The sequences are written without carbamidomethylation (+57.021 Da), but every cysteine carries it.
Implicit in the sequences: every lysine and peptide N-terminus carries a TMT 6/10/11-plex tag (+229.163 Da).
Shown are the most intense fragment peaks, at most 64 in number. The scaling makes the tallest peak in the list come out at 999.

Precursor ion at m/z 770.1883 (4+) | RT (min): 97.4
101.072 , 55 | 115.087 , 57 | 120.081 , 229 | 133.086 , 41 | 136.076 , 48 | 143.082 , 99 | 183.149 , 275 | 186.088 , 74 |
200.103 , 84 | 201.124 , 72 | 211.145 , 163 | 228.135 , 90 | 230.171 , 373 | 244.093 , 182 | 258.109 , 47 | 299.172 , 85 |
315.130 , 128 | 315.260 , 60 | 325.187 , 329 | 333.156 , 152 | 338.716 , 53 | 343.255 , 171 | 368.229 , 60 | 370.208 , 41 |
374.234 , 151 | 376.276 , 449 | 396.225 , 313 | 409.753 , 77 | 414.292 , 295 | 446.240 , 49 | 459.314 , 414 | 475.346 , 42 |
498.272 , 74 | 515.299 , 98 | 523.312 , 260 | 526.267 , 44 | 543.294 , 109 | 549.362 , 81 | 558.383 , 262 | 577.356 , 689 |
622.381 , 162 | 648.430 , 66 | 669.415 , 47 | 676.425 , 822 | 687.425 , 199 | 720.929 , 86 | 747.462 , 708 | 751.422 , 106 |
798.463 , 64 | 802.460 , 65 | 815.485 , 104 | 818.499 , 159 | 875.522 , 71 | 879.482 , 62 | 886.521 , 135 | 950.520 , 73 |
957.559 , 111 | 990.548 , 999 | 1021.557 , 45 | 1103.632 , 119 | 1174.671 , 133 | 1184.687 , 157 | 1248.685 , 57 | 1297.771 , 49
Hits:
1. LAYVAAGDLAPINAFIGGLAAQEVM[Oxidation]K	99%
Formula: C135[13C]8H231N31[15N]2O39S
Precursor mass error: +6.6 ppm
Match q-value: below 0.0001
From protein: Ubiquitin-like modifier-activating enzyme 1 (Uba1, Q02053)
Protein's organism: Mus musculus
Fragment assignments: 990.55 b8 | 676.43 b4 | 747.46 b5 | 577.36 b3 | 376.28 y1 | 459.31 y2-CH4SO | 230.17 tag ion | 325.19 PIN internal | 396.23 APIN internal | 414.29 b2 | 183.15 PI-CO internal | 558.38 y3-CH4SO | 523.31 y2 | 120.08 F immonium | 687.43 y4-CH4SO | 244.09 AGD internal | 343.26 b1 | 211.15 PI internal | 622.38 y3 | 818.50 b6 | 1184.69 y10-CH4SO | 333.16 NAF internal | 886.52 y6-CH4SO | 1174.67 b10 | 315.13 AAGD internal | 1103.63 b9 | 957.56 y7-CH4SO | 543.29 PINAF internal | 751.42 y4 | 815.49 y5-CH4SO | 143.08 AA internal | 228.14 IN internal | 299.17 INA internal | 200.10 AQ internal | 549.36 a3 | 186.09 NA internal | 950.52 y6 | 875.52 b7 | 648.43 a4 | 879.48 y5 | 315.26 a1 | 115.09 AA-CO internal | 1248.69 y10 | 101.07 Q immonium | 1297.77 y11-CH4SO | 446.24 INAF internal | 136.08 Y immonium | 258.11 QE internal | 1021.56 y7

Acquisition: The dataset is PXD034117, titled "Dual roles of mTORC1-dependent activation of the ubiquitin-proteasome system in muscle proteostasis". Organism: Mus musculus. Proteomics of mouse muscle with chronic mTORC1 stimulation through muscle-specific Tsc1 deletion, with or without PKB/Akt stimulation, compared with controls. The study tests how mTORC1 drives ubiquitin-proteasome system stimulation and muscle atrophy. Digestion enzyme: trypsin. Instrument for these spectra: Q Exactive HF.